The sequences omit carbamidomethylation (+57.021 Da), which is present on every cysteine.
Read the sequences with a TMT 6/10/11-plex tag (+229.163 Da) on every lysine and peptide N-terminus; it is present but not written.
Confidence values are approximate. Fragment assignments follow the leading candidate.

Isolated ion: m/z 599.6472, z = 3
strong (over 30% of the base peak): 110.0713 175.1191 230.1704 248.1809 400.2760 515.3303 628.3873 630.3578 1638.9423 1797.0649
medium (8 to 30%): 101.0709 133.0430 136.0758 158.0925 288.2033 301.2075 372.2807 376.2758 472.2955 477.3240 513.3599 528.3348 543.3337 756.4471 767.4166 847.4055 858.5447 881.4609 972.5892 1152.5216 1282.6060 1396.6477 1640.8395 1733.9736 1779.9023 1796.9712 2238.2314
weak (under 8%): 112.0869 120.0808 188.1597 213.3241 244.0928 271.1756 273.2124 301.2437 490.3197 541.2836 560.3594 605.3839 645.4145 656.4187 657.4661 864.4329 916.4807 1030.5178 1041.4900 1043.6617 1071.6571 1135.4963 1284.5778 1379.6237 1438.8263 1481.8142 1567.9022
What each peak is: 101.0709 imm(Q), 110.0713 imm(H), 112.0869 imm(R-NH3), 133.0430 imm(C(cam)), 158.0925 y1-NH3, 175.1191 y1, 230.1704 intact tag, 244.0928 internal DQ, 271.1756 y2-NH3, 273.2124 a1, 288.2033 y2, 301.2075 b1, 372.2807 a2, 400.2760 b2, 513.3599 b3, 515.3303 y4, 628.3873 b4, 630.3578 y5, 756.4471 b5, 767.4166 y6, 864.4329 y7-NH3, 881.4609 y7, 916.4807 b6, 1030.5178 b7, 1041.4900 y8, 1152.5216 y9-NH3, 1282.6060 b9, 1284.5778 y10, 1379.6237 b10-NH3, 1396.6477 b10
Match: AVIDQCNHDNILR
Reliability: 99%
Formula: C72[13C]4H126N23[15N]O24S
Calculated mass: 1795.9202 Da
Intensity explained: 55%
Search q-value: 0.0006
Protein match: Integrin alpha-2 (ITGA2, P17301)
Residues: 294-306
Species: Homo sapiens
Stretches of unproven order: none

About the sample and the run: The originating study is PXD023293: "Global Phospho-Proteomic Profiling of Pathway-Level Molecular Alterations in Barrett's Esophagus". Sample species: Homo sapiens. Conditions of this sample: material: esophageal biopsy; multiplexed: Barrett's esophagus, paired adjacent normal and non-Barrett's control biopsies. Proteins were proteolysed with trypsin. Measured on Q Exactive HF-X. Multiply charged fragments may be listed at their singly charged m/z, since the data were charge-deconvoluted.